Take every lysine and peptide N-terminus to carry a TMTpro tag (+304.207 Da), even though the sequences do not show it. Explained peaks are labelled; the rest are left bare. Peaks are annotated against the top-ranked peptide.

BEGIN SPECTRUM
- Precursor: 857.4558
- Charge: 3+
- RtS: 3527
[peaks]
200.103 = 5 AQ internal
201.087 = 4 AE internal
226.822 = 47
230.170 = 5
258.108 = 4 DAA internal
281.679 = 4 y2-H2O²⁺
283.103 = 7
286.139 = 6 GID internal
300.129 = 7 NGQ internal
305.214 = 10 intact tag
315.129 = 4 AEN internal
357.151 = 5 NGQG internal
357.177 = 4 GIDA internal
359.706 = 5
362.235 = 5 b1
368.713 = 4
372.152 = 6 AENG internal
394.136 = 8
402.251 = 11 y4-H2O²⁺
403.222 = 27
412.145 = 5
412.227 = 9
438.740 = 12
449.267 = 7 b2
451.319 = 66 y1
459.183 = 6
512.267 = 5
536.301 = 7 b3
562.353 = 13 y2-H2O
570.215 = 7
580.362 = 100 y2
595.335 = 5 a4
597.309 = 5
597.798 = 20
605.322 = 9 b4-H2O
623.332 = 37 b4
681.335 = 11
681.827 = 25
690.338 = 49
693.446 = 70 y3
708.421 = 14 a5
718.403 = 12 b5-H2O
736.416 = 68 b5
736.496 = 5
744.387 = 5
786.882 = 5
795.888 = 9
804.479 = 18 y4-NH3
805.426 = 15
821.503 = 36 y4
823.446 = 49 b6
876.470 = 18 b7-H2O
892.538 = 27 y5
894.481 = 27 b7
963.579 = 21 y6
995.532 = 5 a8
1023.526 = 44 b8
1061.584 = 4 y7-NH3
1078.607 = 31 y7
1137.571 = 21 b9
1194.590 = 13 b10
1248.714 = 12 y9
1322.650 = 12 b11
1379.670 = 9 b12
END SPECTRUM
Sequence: GSSSISAENGQGIDAAQLEK (very high, 99%)
Modified residues: only the fixed ones | Molecular formula: C95[13C]14H182N26[15N]4O40 | Explained intensity: 74% | From protein: Uncharacterized protein (Bd2687, Q6MJT1) | Precursor neutral mass: 2569.346 Da

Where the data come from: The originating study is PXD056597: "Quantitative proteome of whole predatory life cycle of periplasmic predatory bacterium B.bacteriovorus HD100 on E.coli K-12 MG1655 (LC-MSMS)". The sample derives from Bdellovibrio bacteriovorus HD100. The peptides come from proteins digested with trypsin. Measured on Orbitrap Fusion Lumos.